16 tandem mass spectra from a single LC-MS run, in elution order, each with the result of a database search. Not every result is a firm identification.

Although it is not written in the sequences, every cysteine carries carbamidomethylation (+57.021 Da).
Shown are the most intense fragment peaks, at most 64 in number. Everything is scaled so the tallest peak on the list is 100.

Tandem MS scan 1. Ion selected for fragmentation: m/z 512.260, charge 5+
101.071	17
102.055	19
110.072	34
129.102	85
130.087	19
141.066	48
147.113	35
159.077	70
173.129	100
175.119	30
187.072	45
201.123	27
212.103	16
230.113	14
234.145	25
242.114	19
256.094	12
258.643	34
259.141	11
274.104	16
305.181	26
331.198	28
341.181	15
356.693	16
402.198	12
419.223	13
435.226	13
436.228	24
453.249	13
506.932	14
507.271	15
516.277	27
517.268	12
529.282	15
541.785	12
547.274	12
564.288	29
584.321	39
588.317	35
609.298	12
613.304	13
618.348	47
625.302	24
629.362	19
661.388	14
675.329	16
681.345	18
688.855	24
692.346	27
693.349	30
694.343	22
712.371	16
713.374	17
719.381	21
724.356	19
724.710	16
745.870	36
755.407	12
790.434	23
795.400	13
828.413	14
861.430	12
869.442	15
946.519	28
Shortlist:
* GESLGIKHEETPGHRPTTNPNASK, highly likely, 90%
Calculated mass: 2556.2681 Da
Share of listed intensity explained: 33%
Peak identities: 129.102 [y1-H2O], 159.077 [a2], 187.072 [b2], 147.113 [y1], 258.643 [y5^2], 110.072 [immonium H], 516.277 [y5], 305.181 [y3], 234.145 [y2], 688.855 [y13^2], 130.087 [y1-NH3], 102.055 [immonium E], 681.345 [b19^3], 274.104 [b3], 419.223 [y4], 402.198 [y4-NH3], 256.094 [b3-H2O]

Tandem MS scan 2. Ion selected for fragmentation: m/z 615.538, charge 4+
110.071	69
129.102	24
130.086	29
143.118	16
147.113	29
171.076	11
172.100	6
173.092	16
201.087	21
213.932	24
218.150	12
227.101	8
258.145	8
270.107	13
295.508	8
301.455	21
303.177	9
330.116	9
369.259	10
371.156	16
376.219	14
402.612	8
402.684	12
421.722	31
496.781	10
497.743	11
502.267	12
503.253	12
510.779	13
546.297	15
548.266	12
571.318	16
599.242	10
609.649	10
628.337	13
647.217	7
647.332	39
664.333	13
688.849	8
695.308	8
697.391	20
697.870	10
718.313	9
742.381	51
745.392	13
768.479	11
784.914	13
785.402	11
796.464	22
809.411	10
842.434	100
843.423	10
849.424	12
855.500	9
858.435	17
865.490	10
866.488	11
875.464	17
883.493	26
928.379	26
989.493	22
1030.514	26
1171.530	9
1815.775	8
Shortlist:
* AVGRLEAVSHASDTHCGYGDSAAK, highly likely, 90%
Calculated mass: 2458.1295 Da
Share of listed intensity explained: 40%
Source protein: Adenylyl cyclase-associated protein (CAP1, A0A0B8S0B1)
Peak identities: 110.071 [immonium H], 647.332 [b13^2], 147.113 [y1], 130.086 [y1-NH3], 928.379 [y9], 883.493 [b9], 129.102 [y1-H2O], 796.464 [b8], 697.391 [b7], 143.118 [a2], 546.297 [b11^2], 376.219 [y4], 510.779 [b10^2], 548.266 [y6], 502.267 [b10-NH3^2], 218.150 [y2], 866.488 [b9-H2O isotope], 865.490 [b9-H2O], 855.500 [a9], 688.849 [b14-H2O^2], 1815.775 [y18-H2O], 258.145 [internal-AVS], 695.308 [b20^3]

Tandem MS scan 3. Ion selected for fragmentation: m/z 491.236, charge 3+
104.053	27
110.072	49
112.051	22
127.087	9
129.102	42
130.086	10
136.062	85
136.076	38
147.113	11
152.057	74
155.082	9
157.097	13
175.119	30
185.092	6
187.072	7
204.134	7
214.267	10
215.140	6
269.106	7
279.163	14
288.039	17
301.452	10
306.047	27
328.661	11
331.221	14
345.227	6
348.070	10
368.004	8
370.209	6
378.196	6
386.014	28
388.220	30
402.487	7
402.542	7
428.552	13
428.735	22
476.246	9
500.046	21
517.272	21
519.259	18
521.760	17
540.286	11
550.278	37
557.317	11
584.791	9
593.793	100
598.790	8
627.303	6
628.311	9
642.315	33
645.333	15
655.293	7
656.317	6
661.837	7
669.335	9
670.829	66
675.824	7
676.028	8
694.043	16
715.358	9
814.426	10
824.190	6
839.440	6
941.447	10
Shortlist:
* MGPSGGEGLEPERR, almost certain, 99%
Calculated mass: 1470.6885 Da
Share of listed intensity explained: 36%
Source protein: LIM and SH3 domain protein 1 (LASP1, A0A8D0Z2X0)
Peak identities: 593.793 [y11^2], 670.829 [y13^2], 550.278 [y10^2], 642.315 [y12^2], 175.119 [y1], 104.053 [immonium M], 428.735 [y7^2], 521.760 [y9^2], 331.221 [y2], 279.163 [y4^2], 428.552 [y12^3], 557.317 [y4], 540.286 [y4-NH3], 669.335 [y5-NH3], 584.791 [y11-H2O^2], 661.837 [y13-H2O^2], 839.440 [y7-NH3]

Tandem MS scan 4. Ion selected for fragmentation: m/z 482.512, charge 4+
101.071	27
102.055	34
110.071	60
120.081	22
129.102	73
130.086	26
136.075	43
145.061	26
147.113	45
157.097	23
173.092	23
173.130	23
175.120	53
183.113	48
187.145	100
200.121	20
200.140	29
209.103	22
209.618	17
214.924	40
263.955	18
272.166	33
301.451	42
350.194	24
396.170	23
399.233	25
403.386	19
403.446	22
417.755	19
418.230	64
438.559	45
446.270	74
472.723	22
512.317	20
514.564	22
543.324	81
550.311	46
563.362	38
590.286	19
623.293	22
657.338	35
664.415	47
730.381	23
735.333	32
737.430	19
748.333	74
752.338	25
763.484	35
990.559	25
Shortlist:
* RLELAQAHAHEGAPSLAR, highly likely, 90%
Calculated mass: 1926.0184 Da
Share of listed intensity explained: 30%
Peak identities: 543.324 [y5], 446.270 [y4], 110.071 [immonium H], 175.120 [y1], 438.559 [b12^3], 657.338 [b12^2], 102.055 [immonium E], 272.166 [y5^2], 101.071 [immonium Q], 399.233 [b3], 990.559 [b9], 512.317 [b4], 200.121 [b3^2]

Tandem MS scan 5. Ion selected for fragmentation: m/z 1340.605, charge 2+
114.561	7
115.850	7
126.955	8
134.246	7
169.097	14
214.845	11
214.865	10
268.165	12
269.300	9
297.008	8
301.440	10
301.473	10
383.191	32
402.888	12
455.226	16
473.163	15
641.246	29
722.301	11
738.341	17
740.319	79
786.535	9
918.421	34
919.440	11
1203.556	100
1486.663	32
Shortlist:
* DGQGDPAVPTQQPADPSTPEQQSSSR, about even, 60%
Peak identities: 1203.556 [y11], 740.319 [b8], 918.421 [y8], 1486.663 [y14], 383.191 [internal-DPAV], 641.246 [b7], 455.226 [internal-PTQQ], 473.163 [b5], 169.097 [internal-PA], 268.165 [internal-PAV], 722.301 [b8-H2O]

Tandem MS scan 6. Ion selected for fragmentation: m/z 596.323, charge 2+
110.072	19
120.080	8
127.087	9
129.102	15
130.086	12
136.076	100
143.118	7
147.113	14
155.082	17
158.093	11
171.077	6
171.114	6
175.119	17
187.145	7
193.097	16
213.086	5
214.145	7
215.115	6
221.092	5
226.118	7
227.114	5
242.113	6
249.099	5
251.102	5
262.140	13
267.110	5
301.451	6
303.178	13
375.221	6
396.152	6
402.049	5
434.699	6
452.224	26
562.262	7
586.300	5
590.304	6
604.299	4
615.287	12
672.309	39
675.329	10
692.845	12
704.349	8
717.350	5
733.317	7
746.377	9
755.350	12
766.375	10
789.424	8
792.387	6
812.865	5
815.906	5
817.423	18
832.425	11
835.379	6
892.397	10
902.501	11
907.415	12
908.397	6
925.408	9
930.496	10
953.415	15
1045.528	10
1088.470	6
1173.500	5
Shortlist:
* FREELAALDK, almost certain, 99%
Calculated mass: 1190.6295 Da
Share of listed intensity explained: 19%
Peak identities: 817.423 [b7], 129.102 [y1-H2O], 147.113 [y1], 262.140 [y2], 130.086 [y1-NH3], 1045.528 [b9], 930.496 [b8], 746.377 [b6], 120.080 [immonium F], 789.424 [a7], 562.262 [b4], 375.221 [y3]

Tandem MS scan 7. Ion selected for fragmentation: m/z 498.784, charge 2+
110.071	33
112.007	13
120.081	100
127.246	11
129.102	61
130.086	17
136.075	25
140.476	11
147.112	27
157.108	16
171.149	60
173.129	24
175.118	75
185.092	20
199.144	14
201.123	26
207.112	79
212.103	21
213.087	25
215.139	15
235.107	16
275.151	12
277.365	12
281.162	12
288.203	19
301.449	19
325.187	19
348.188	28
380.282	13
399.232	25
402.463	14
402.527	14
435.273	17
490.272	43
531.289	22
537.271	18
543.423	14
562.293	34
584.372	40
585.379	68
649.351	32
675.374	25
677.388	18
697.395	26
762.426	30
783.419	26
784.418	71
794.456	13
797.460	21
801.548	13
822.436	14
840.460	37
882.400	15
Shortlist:
* RYIEIFR, more likely than not, 80%
* RYIELFR, less likely, 15%
Peak identities (top candidate): 120.081 [immonium F], 175.118 [y1], 490.272 [precursor-NH3^2], 840.460 [y6], 562.293 [b4], 675.374 [b5], 136.075 [immonium Y], 677.388 [y5], 435.273 [y3], 157.108 [y1-H2O], 822.436 [b6]

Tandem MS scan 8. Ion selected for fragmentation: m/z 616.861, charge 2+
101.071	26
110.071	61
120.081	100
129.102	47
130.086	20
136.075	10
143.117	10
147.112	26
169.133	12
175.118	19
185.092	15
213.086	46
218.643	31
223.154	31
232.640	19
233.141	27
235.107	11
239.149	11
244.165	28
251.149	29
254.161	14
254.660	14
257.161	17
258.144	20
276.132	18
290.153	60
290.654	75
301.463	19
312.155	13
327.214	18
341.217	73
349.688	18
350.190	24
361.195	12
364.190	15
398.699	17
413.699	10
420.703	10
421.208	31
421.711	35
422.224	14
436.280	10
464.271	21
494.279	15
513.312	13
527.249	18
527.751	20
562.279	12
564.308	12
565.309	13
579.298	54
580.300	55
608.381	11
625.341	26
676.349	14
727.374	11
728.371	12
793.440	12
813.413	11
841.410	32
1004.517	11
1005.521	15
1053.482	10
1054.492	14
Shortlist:
* HLQFVPVAPPK, almost certain, 98%
Calculated mass: 1231.7077 Da
Share of listed intensity explained: 33%
Peak identities: 120.081 [immonium F], 341.217 [y3], 110.071 [immonium H], 129.102 [y1-H2O], 223.154 [a2], 251.149 [b2], 244.165 [y2], 233.141 [b2-H2O], 101.071 [immonium Q], 147.112 [y1], 625.341 [b5], 130.086 [y1-NH3], 361.195 [b3-H2O]

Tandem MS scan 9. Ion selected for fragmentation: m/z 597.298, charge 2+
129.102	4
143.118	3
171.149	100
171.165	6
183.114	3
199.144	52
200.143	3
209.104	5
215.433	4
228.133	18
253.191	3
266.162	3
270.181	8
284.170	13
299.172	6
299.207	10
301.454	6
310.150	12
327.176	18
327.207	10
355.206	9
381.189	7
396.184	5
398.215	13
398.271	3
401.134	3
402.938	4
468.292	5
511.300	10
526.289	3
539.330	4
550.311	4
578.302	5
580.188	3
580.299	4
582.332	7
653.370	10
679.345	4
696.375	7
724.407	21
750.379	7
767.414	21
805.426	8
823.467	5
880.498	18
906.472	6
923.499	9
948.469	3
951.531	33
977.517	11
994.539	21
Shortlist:
* KAPGATSHCHK, highly likely, 90%
Calculated mass: 1192.5771 Da
Share of listed intensity explained: 6%
Source protein: Tetraspanin (TSPAN14, A0A8D2A356)
Peak identities: 284.170 [y2], 750.379 [b8], 129.102 [y1-H2O], 266.162 [y2-H2O], 526.289 [b6], 200.143 [b2], 183.114 [b2-NH3]

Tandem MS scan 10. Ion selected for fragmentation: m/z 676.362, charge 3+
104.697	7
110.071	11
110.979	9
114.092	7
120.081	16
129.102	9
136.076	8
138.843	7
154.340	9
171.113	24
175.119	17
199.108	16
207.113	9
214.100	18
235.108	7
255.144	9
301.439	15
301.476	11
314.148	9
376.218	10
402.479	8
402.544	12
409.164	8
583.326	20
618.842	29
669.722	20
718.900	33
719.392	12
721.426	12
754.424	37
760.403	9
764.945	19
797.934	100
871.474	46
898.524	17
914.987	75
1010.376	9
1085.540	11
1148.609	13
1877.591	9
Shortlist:
* TPSFSASLAPSRPSQGALPR, highly likely, 90%
Calculated mass: 2026.0596 Da
Share of listed intensity explained: 62%
Peak identities: 797.934 [y16^2], 914.987 [y18^2], 871.474 [y17^2], 754.424 [y15^2], 718.900 [y14^2], 618.842 [y12^2], 171.113 [a2], 583.326 [y11^2], 175.119 [y1], 120.081 [immonium F], 199.108 [b2], 1148.609 [y11-NH3], 255.144 [y2-NH3], 207.113 [internal-SF-CO], 235.108 [internal-SF]

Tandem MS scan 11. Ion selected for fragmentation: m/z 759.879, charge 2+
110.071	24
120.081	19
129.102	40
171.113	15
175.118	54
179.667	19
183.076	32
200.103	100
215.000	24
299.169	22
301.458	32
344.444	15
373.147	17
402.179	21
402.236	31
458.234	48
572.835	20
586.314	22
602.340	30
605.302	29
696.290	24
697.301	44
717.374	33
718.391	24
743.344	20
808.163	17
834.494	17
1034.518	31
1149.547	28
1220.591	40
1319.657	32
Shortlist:
* AQVADTSQIFPADR, almost certain, 99%
Calculated mass: 1517.7474 Da
Share of listed intensity explained: 51%
Peak identities: 200.103 [b2], 175.118 [y1], 458.234 [y4], 1220.591 [y11], 183.076 [b2-NH3], 1319.657 [y12], 1034.518 [y9], 605.302 [y5], 1149.547 [y10], 718.391 [y6], 299.169 [b3], 120.081 [immonium F], 171.113 [internal-VA]

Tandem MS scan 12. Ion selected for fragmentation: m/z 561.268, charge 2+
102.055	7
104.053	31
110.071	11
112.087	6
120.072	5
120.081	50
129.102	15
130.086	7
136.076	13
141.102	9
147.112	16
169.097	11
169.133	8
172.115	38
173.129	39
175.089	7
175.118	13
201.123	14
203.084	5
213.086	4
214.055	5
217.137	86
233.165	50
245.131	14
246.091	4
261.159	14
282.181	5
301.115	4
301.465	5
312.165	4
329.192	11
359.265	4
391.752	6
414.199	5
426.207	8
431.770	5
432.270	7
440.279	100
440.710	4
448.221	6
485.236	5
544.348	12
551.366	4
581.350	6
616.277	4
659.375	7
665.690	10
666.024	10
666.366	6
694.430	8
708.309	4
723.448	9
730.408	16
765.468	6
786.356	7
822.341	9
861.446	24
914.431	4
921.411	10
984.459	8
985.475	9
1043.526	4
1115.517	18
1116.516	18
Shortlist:
* SIVNMEWDK, almost certain, 99%
Calculated mass: 1120.5223 Da
Share of listed intensity explained: 19%
Peak identities: 173.129 [a2], 104.053 [immonium M], 147.112 [y1], 129.102 [y1-H2O], 201.123 [b2], 921.411 [y7], 822.341 [y6], 130.086 [y1-NH3], 102.055 [immonium E], 448.221 [y3], 282.181 [b3-H2O], 708.309 [y5]

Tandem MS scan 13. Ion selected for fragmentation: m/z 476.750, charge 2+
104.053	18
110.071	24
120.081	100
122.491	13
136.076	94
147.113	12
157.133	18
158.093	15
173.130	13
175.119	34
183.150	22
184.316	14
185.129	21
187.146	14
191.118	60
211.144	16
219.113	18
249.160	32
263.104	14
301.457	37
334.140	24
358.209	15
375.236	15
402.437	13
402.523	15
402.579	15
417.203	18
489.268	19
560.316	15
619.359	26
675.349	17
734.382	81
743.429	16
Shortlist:
* AFDMISIR, highly likely, 95%
Calculated mass: 951.4848 Da
Share of listed intensity explained: 48%
Peak identities: 120.081 [immonium F], 734.382 [y6], 191.118 [a2], 175.119 [y1], 619.359 [y5], 334.140 [b3], 219.113 [b2], 104.053 [immonium M], 358.209 [y3-NH3], 375.236 [y3], 158.093 [y1-NH3], 263.104 [internal-FD]

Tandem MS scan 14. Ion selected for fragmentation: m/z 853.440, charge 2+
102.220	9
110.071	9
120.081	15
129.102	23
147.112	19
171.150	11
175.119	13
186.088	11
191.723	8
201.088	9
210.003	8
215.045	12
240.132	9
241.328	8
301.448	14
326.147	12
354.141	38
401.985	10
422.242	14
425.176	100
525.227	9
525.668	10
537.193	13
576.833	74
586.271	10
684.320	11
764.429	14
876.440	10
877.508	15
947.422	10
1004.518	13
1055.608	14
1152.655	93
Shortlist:
* (pyro)-QGANAEPPVQQTLLEK, highly likely, 90%
Calculated mass: 1704.8683 Da
Share of listed intensity explained: 63%
Peak identities: 425.176 [b5], 1152.655 [y10], 576.833 [y10^2], 354.141 [b4], 129.102 [y1-H2O], 147.112 [y1], 1055.608 [y9], 537.193 [b6-NH3], 326.147 [a4], 186.088 [internal-AN], 201.088 [internal-AE]

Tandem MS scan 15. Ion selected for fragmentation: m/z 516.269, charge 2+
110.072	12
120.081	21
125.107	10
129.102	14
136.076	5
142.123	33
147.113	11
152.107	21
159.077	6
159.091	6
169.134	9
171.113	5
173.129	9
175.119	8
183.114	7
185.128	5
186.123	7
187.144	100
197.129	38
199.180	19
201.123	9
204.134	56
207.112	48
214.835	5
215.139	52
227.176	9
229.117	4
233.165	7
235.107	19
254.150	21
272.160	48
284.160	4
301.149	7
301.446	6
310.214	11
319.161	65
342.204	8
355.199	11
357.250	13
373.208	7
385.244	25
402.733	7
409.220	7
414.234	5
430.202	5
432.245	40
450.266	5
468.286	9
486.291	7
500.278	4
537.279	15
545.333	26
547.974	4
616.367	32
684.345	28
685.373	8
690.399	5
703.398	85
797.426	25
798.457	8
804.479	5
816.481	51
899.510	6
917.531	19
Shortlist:
* SFLFQSFR, highly likely, 90%
Calculated mass: 1030.5236 Da
Share of listed intensity explained: 14%
Peak identities: 207.112 [a2], 684.345 [y5], 797.426 [y6], 120.081 [immonium F], 235.107 [b2], 537.279 [y4], 175.119 [y1], 409.220 [y3]
Probable second peptide in the scan: LTLSALLDGK/2 at m/z 515.81, with 147.113 [y1], 204.134 [y2], 215.139 [b2], 319.161 [y3], 432.245 [y4], 486.291 [b5], 545.333 [y5], 616.367 [y6], 703.398 [y7], 816.481 [y8], 917.531 [y9]

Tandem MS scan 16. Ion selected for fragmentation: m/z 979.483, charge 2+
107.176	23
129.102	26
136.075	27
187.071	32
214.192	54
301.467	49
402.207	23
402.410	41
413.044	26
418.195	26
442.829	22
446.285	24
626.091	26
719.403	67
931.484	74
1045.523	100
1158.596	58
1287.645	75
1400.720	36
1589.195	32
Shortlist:
* DAANWLEINPDTGAITTR, highly likely, 90%
Calculated mass: 1956.9541 Da
Share of listed intensity explained: 53%
Peak identities: 1045.523 [y10], 1287.645 [y12], 931.484 [y9], 719.403 [y7], 1158.596 [y11], 1400.720 [y13], 187.071 [b2]

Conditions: The sample comes from Sus scrofa domesticus. Proteolysis: trypsin. MS instrument: Q Exactive HF | fragmentation: HCD.